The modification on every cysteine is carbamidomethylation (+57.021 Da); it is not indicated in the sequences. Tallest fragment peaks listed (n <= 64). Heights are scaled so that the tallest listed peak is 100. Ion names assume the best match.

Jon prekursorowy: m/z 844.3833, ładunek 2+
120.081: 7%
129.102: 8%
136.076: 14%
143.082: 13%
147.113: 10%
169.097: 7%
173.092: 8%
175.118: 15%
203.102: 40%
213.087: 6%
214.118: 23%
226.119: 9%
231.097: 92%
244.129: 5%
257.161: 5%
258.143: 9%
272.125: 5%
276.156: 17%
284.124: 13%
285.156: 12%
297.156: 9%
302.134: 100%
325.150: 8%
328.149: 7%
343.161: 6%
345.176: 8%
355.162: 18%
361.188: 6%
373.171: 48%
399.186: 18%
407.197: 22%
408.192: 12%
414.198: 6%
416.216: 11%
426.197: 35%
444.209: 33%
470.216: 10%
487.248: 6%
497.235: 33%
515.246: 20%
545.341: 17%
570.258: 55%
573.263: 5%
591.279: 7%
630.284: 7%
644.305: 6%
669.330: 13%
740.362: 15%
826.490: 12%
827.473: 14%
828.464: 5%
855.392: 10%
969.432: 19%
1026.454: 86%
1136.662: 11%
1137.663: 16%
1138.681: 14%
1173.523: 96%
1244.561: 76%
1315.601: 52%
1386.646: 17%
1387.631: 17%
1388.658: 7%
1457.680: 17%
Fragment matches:
147.113: y1
276.156: y2
407.197: y3
570.258: y4
669.330: y5
740.362: y6
855.392: y7
969.432: y8
1026.454: y9
1173.523: y10
1244.561: y11
1315.601: y12
1386.646: y13
1457.680: y14
231.097: b2
302.134: b3
373.171: b4
444.209: b5
515.246: b6
129.102: y1-H2O
258.143: y2-H2O
213.087: b2-H2O
284.124: b3-H2O
355.162: b4-H2O
426.197: b5-H2O
497.235: b6-H2O
644.305: b7-H2O
203.102: a2
345.176: a4
416.216: a5
487.248: a6
143.082: int AA
214.118: int AAA
272.125: int EAA
285.156: int AAAA
343.161: int EAAA
361.188: int AAAF
120.081: immonium F
136.076: immonium Y
Proposed peptide: TEAAAAFGNDAVYMEK [very high, 99%]
PTMs: none | Bonds covered: 14 of 15 | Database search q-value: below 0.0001 | Precursor neutral mass: 1686.752 Da | Residues the ladder does not order: T1-E2

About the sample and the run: The proteins had been digested by trypsin. Fragmentation by HCD; spectra measured on Orbitrap Exploris 480.